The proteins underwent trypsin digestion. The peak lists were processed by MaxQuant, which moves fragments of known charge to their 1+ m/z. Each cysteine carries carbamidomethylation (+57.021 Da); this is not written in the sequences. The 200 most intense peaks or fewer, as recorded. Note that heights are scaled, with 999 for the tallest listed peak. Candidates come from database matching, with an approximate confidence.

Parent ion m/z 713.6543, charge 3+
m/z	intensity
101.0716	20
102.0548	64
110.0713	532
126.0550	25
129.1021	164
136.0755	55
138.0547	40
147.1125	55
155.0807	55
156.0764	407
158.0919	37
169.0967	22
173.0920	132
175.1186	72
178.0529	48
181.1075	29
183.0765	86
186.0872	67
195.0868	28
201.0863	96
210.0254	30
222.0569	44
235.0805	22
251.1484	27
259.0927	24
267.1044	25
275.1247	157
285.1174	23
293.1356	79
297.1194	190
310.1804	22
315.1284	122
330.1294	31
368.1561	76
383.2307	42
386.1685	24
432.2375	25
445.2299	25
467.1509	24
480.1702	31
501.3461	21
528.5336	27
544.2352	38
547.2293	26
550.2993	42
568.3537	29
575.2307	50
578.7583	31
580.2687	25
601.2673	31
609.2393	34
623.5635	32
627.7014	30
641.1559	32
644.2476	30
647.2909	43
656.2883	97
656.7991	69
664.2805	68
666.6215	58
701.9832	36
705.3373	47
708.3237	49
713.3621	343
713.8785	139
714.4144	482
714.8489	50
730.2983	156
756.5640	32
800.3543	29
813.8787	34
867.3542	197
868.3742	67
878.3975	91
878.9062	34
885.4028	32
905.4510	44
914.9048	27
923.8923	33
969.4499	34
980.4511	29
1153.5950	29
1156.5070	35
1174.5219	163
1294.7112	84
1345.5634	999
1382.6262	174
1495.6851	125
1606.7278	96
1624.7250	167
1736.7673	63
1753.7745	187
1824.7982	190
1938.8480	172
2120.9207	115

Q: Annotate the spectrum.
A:
y1 +H 156.0764
y2 +H 293.1356
y5 +GGH 544.2352
y7 +GE 730.2983
y8 +H 867.3542
y9 +I 980.4511
y11 +GH 1174.5219
y12++ +H 656.2883
y13 +A 1382.6262
y14 +I 1495.6851
y15 +E 1624.7250
y16 +E 1753.7745
y17 +A 1824.7982
y18 +N 1938.8480
b2 +EA 201.0863
b3 +N 315.1284
b4 +A 386.1685
b6 +EE 644.2476
b11++ 580.2687
b13++ +IH 705.3373
b18++ 923.8923
y2-H2O 275.1247
y11-H2O 1156.5070
y11-H2O++ 578.7583
y12-H2O++ 647.2909
y15-H2O 1606.7278
y16-H2O++ 868.3742
b2-H2O 183.0765
b3-H2O 297.1194
b4-H2O 368.1561
b18-H2O++ 914.9048
a1 102.0548
a2 173.0920
int. AN-CO 158.0919
int. AN 186.0872
int. HG 195.0868
int. HI 251.1484
int. EE 259.0927
int. AEE 330.1294
int. HGHI 445.2299
imm H 110.0713

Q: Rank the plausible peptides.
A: EANAEEIAHGHIHGEGGHHH 99%

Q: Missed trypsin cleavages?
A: Missed cleavages: none.